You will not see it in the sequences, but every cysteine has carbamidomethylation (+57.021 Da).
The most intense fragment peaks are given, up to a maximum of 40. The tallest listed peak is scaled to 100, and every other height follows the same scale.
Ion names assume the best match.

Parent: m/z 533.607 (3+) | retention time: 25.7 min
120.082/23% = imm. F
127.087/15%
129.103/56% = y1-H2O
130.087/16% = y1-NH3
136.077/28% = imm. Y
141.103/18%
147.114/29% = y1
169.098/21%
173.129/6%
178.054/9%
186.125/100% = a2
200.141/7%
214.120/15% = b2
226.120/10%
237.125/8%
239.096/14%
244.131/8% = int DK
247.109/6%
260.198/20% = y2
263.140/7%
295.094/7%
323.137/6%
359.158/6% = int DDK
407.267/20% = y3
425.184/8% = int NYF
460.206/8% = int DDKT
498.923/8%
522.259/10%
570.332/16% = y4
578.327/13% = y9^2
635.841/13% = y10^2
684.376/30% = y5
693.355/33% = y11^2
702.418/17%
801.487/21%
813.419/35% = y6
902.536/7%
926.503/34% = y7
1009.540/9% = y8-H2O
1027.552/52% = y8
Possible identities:
1. NVDDKTLENYFIK (confident)
Formula: C72H111N17O24
Matched intensity: 74%
Order not fixed by the main ion series: N1-V2

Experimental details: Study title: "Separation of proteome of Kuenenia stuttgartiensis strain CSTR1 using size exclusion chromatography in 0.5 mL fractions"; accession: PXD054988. Sample source (organism): Candidatus Kuenenia stuttgartensis. Digest: trypsin. The fragmentation method was HCD, and the measurements were made on Orbitrap Fusion.